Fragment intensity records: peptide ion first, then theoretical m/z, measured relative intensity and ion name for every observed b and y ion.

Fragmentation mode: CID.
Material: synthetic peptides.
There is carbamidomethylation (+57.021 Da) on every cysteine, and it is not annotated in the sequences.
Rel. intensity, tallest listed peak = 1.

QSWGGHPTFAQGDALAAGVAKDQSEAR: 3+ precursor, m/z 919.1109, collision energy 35
452.728: 0.02 = y8^2
502.262: 0.01 = y9^2
530.773: 0.04 = y10^2
566.291: 0.02 = y11^2
590.289: 0.12 = y5
601.810: 0.03 = y12^2
653.279: 0.05 = b6
658.352: 0.02 = y13^2
693.870: 0.09 = y14^2
705.316: 0.13 = y6
751.384: 0.01 = y15^2
779.895: 0.03 = y16^2
812.879: 0.01 = b16^2
833.411: 0.11 = y7
843.924: 0.01 = y17^2
848.397: 0.02 = b17^2
876.908: 0.04 = b18^2
879.442: 0.04 = y18^2
904.448: 0.14 = y8
952.977: 0.08 = y19^2
1003.517: 0.06 = y9
1026.008: 0.01 = b21^2
1052.027: 1.00 = y21^2
1060.538: 0.13 = y10
1083.522: 0.03 = b22^2
1120.556: 0.05 = y22^2
1131.575: 0.08 = y11
1149.067: 0.03 = y23^2
1177.578: 0.06 = y24^2
1202.612: 0.06 = y12
1255.588: 0.03 = b25^2
1270.617: 0.03 = y25^2
1315.696: 0.01 = y13
1386.734: 0.02 = y14

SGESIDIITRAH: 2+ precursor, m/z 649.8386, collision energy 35
227.114: 0.05 = y2
274.103: 0.06 = b3
355.719: 0.02 = y6^2
361.135: 0.07 = b4
383.215: 0.15 = y3
413.233: 0.03 = y7^2
469.775: 0.06 = y8^2
474.219: 0.06 = b5
484.263: 0.54 = y4
513.291: 0.32 = y9^2
536.785: 0.04 = b10^2
572.304: 0.06 = b11^2
577.812: 0.12 = y10^2
589.246: 0.18 = b6
597.347: 0.75 = y5
606.323: 0.07 = y11^2
702.330: 0.14 = b7
710.431: 0.52 = y6
815.415: 0.07 = b8
825.458: 1.00 = y7
916.462: 0.04 = b9
938.542: 0.15 = y8
1025.574: 0.10 = y9
1072.563: 0.20 = b10
1143.600: 0.59 = b11

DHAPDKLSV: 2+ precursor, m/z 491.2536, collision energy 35
205.118: 0.13 = y2
253.093: 0.81 = b2
318.202: 0.03 = y3
324.130: 0.72 = b3
389.198: 0.07 = b7^2
432.714: 0.40 = b8^2
433.740: 0.36 = y8^2
446.297: 0.06 = y4
536.210: 0.04 = b5
561.324: 0.02 = y5
658.377: 1.00 = y6
664.305: 0.08 = b6
729.414: 0.68 = y7
777.389: 0.10 = b7
864.421: 0.04 = b8

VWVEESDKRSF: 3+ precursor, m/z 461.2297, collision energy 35
286.155: 0.13 = b2
434.712: 0.02 = y7^2
499.233: 0.06 = y8^2
548.767: 1.00 = y9^2
641.807: 0.28 = y10^2

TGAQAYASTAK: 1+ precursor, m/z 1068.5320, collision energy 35
319.198: 0.02 = y3
358.172: 0.03 = b4
406.230: 0.49 = y4
429.209: 0.18 = b5
477.267: 0.81 = y5
592.273: 0.24 = b6
640.330: 1.00 = y6
663.310: 0.54 = b7
711.367: 0.74 = y7
750.342: 0.32 = b8
839.426: 0.28 = y8
851.389: 0.17 = b9
910.463: 0.38 = y9
922.427: 0.39 = b10
967.484: 0.06 = y10

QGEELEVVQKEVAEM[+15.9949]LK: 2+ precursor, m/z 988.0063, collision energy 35
407.232: 0.09 = y3
444.173: 0.06 = b4
482.263: 0.06 = y8^2
536.275: 0.09 = y4
557.257: 0.09 = b5
607.312: 0.11 = y5
635.320: 0.03 = b11^2
645.360: 0.11 = y11^2
686.299: 0.06 = b6
706.380: 0.09 = y6
709.882: 0.09 = y12^2
720.372: 0.06 = b13^2
766.424: 0.20 = y13^2
784.894: 0.11 = b14^2
785.368: 0.14 = b7
830.945: 0.14 = y14^2
835.423: 0.17 = y7
858.411: 0.14 = b15^2
884.436: 0.09 = b8
895.466: 0.11 = y15^2
914.953: 0.14 = b16^2
923.977: 1.00 = y16^2
963.518: 0.34 = y8
1091.577: 0.26 = y9
1190.645: 0.37 = y10
1269.632: 0.03 = b11
1289.713: 0.17 = y11
1368.701: 0.09 = b12
1418.756: 0.11 = y12
1439.738: 0.06 = b13
1568.780: 0.06 = b14
1828.900: 0.03 = b16

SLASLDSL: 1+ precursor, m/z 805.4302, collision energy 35
272.160: 0.05 = b3
334.161: 0.05 = y3
359.193: 0.10 = b4
447.245: 0.11 = y4
472.277: 0.29 = b5
534.277: 0.35 = y5
587.304: 1.00 = b6
605.314: 0.41 = y6
674.336: 0.79 = b7
718.398: 0.01 = y7

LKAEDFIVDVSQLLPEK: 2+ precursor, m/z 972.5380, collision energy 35
313.223: 0.02 = b3
373.208: 0.55 = y3
442.266: 0.03 = b4
486.292: 0.19 = y4
557.293: 0.18 = b5
599.376: 0.06 = y5
609.324: 0.02 = b11^2
704.361: 0.12 = b6
727.435: 0.07 = y6
786.438: 0.01 = b14^2
814.467: 0.36 = y7
816.430: 0.03 = y14^2
817.445: 0.33 = b7
851.949: 0.02 = y15^2
899.485: 0.07 = b16^2
913.535: 0.35 = y8
916.514: 0.45 = b8
1028.562: 0.57 = y9
1031.541: 0.28 = b9
1127.631: 0.71 = y10
1130.609: 0.24 = b10
1217.641: 0.10 = b11
1240.715: 0.33 = y11
1345.700: 0.05 = b12
1387.783: 0.40 = y12
1458.784: 0.25 = b13
1502.810: 0.15 = y13
1571.868: 1.00 = b14
1631.853: 0.09 = y14
1668.921: 0.01 = b15
1702.890: 0.20 = y15
1797.963: 0.02 = b16

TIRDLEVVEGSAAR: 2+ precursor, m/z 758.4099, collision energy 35
246.156: 0.03 = y2
317.193: 0.04 = y3
345.182: 0.04 = y7^2
371.240: 0.14 = b3
404.225: 0.04 = y4
414.235: 0.12 = b7^2
459.238: 0.02 = y9^2
461.247: 1.00 = y5
463.769: 0.03 = b8^2
486.267: 0.40 = b4
528.290: 0.04 = b9^2
556.801: 0.05 = b10^2
573.293: 0.27 = y11^2
590.289: 0.27 = y6
599.351: 0.14 = b5
600.317: 0.05 = b11^2
635.836: 0.06 = b12^2
651.344: 0.15 = y12^2
671.354: 0.05 = b13^2
689.358: 0.47 = y7
707.886: 0.16 = y13^2
728.394: 0.68 = b6
788.426: 0.91 = y8
827.462: 0.27 = b7
917.469: 0.41 = y9
926.531: 0.37 = b8
1030.553: 0.82 = y10
1055.573: 1.00 = b9
1112.595: 0.13 = b10
1145.580: 0.64 = y11
1199.627: 0.10 = b11
1270.664: 0.15 = b12
1341.701: 0.36 = b13

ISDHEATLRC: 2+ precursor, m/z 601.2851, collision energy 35
179.048: 0.12 = y1
335.150: 0.19 = y2
443.714: 0.75 = y7^2
448.234: 0.19 = y3
453.209: 0.15 = b4
501.227: 0.53 = y8^2
512.265: 0.97 = b9^2
544.743: 1.00 = y9^2
549.281: 0.59 = y4
582.252: 0.38 = b5
620.318: 0.94 = y5
653.289: 0.23 = b6
749.361: 0.58 = y6
867.421: 0.04 = b8
886.420: 0.06 = y7
1001.447: 0.05 = y8
1023.522: 0.09 = b9